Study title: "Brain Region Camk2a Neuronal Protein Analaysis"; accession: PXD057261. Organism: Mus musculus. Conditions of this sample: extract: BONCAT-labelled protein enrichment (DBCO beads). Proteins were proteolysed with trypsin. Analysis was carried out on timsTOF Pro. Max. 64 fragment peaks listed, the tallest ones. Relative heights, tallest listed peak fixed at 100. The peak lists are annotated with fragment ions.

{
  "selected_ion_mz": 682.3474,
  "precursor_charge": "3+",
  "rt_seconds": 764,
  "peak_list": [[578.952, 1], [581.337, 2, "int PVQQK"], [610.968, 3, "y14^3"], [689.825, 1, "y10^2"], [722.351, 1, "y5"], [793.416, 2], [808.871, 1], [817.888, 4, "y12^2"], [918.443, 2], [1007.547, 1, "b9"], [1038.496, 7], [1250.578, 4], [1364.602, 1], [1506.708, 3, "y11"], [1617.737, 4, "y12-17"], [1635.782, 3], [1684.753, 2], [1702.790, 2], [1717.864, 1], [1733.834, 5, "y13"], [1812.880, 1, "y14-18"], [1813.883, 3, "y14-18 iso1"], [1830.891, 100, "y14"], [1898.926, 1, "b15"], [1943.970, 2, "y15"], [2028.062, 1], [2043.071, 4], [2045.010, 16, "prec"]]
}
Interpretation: TLPVQQKPDC[Carbamidomethyl]RPYWEK, almost certain, 99%
Theoretical neutral mass: 2044.0200 Da
Precursor mass error: +0.2 ppm
Matched intensity: 81%
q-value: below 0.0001
Protein match: Alpha-ketoglutarate-dependent dioxygenase FTO (Fto, Q8BGW1)
Location: 460-475
Organism: Mus musculus
Residues the ladder does not order: K7-D9, C10-R11, P12-E15